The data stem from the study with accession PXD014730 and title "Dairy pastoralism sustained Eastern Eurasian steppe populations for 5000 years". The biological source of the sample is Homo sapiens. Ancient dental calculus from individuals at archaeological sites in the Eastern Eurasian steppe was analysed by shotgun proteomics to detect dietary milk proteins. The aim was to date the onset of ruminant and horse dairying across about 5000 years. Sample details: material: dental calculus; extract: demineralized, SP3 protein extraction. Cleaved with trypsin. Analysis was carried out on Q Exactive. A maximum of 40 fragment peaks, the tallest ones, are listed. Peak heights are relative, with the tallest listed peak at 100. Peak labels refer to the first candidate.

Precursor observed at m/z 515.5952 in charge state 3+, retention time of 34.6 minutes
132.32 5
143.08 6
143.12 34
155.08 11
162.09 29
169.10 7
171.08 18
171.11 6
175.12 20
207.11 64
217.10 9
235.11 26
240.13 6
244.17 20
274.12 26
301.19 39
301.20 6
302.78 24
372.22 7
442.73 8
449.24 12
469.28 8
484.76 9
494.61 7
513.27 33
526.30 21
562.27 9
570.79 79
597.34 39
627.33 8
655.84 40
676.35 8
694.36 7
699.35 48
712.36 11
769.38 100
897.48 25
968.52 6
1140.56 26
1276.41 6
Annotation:
mz,ion
143.12,GL-CO internal
155.08,GP internal
169.10,PA internal
171.11,GL internal
207.11,a2+
217.10,b2-H2O+
235.11,b2+
244.17,y2+
274.12,b3-H2O+
301.19,y3+
372.22,y4+
449.24,y10++
469.28,y5+
484.76,y11++
513.27,y12++
526.30,y6+
562.27,y13-NH3++
570.79,y13++
597.34,y7+
627.33,y14++
655.84,y15++
694.36,y8-H2O+
699.35,y16++
712.36,y8+
769.38,y9+
897.48,y10+
968.52,y11+
1140.56,y13+
Assignment: FSGLDGAKGDAGPAGPK
ID confidence: 99%
PTMs: none; Formula: C67H105N19O23; Calculated mass: 1543.7631 Da; Cleavages seen: 15 of 16; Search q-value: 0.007; Neutral mass: 1543.764 Da